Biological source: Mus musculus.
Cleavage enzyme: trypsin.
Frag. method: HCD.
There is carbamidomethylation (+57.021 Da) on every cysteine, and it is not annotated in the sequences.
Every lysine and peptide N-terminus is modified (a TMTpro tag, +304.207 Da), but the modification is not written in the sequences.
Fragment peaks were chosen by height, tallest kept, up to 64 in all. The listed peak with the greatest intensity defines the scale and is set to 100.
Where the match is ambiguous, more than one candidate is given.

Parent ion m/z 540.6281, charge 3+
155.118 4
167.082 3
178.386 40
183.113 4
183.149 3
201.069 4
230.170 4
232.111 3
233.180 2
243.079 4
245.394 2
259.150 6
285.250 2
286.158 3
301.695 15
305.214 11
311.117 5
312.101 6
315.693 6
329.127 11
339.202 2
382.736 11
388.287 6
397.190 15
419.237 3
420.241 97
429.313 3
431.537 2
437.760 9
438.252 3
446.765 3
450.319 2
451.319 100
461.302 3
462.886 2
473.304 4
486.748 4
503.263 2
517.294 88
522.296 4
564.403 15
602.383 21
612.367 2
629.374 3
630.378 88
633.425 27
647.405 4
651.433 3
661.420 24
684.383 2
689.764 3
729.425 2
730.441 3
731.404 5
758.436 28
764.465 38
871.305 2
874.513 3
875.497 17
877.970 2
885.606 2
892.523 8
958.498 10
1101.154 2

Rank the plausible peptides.
DPIQMS[+79.9663]LK, high

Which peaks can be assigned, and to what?
305.214,intact tag
339.202,int PIQ
382.736,y4-H3PO4++
420.241,b1
446.765,y5-H3PO4++
451.319,y1
486.748,y5-H2O++
517.294,b2
564.403,y2
602.383,a3
612.367,b3-H2O
630.378,b3
633.425,y3-H3PO4
730.441,a4
731.404,y3
758.436,b4
764.465,y4-H3PO4
892.523,y5-H3PO4
958.498,b6-H3PO4

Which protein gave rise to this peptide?
Amino acid transporter heavy chain SLC3A1 (Slc3a1, Q91WV7), residues 9 to 16.

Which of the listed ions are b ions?
b1, b2, b3 and b4.